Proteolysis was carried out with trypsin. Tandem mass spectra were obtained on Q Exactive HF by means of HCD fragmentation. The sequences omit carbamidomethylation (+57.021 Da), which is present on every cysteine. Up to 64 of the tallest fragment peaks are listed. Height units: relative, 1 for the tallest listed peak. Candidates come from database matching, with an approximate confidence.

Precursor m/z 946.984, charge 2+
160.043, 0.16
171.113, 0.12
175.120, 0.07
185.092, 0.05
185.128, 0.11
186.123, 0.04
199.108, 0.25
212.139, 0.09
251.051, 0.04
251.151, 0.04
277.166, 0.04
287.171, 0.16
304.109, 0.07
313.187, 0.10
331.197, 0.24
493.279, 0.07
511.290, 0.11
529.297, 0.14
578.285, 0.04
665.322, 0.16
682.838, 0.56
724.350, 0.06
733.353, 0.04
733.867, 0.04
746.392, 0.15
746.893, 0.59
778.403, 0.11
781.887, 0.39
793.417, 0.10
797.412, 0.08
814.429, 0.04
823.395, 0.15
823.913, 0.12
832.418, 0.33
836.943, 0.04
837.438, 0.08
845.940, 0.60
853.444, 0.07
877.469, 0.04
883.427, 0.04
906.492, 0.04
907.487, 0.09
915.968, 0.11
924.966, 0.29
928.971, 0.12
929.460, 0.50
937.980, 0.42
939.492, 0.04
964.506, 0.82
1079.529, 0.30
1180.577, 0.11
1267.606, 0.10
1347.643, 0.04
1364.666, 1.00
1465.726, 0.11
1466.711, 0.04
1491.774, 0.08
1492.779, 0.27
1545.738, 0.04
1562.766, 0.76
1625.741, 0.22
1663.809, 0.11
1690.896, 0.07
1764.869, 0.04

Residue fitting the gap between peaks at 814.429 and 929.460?
Delta = 115.031; match: asparagine (N) with deamidation (residue mass 115.027).

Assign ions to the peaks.
171.113: internal TP-CO
175.120: y1
185.092: internal PS
199.108: internal TP
212.139: b2-H2O
313.187: b3-H2O
331.197: b3
511.290: b5-H2O
529.297: b5
578.285: y5
665.322: y6
682.838: y13++
724.350: y14-H2O++
733.353: y14++
778.403: y7
781.887: y15++
797.412: b8-NH3
814.429: b8
823.395: y16-H2O++
832.418: y16++
877.469: y8
929.460: b9
937.980: prec-H2O++
964.506: y9
1079.529: y10
1180.577: y11
1267.606: y12
1347.643: y13-NH3
1364.666: y13
1465.726: y14
1545.738: y15-NH3
1562.766: y15
1663.809: y16
1764.869: y17

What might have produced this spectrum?
KTTPTPSTN(+0.98)SVLSTSTNR
Posterior probability: 99%
Close rivals: n/a

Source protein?
Serine/threonine-protein kinase MARK2 (MARK2, Q7KZI7), residues 465 to 482.

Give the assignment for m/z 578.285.
Assignment for m/z 578.285: y5, i.e. the last 5 residues (TSTNR), charge 1+.

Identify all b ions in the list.
b3, b5, b8 and b9.